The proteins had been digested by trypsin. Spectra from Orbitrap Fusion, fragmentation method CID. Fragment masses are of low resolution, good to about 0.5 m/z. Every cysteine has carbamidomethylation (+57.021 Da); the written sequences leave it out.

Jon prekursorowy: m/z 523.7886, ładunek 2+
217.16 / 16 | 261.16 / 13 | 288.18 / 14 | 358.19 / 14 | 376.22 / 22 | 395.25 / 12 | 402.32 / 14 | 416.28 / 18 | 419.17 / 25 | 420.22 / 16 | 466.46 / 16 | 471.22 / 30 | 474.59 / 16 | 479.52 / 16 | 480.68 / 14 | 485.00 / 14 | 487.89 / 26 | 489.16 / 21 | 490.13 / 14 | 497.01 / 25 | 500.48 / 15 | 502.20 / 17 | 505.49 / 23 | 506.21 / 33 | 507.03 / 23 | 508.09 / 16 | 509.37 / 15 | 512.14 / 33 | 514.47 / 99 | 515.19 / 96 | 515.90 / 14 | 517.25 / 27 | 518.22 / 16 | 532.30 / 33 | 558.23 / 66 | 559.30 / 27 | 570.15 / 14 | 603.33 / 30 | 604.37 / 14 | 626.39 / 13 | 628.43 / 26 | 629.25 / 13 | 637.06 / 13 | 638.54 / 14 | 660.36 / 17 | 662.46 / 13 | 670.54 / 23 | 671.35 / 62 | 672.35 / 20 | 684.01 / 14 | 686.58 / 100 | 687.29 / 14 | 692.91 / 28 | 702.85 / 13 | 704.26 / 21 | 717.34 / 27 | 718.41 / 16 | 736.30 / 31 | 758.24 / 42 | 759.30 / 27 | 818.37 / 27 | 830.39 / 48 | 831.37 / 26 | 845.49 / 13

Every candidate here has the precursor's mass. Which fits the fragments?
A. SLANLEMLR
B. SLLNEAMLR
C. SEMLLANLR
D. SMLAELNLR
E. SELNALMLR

Chosen: E (SELNALMLR). Matches (b and y ions) = 5 for A, 6 for B, 6 for C, 7 for D and 11 for E.

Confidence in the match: 0.99
Matched peaks:
- 514.47: p-H2O²⁺
- 830.39: y7
- 532.30: y4
- 603.33: y5
- 717.34: y6
- 831.37: y7+i
- 419.17: y3
- 217.16: b2
- 718.41: y6+i
- 604.37: y5+i
- 288.18: y2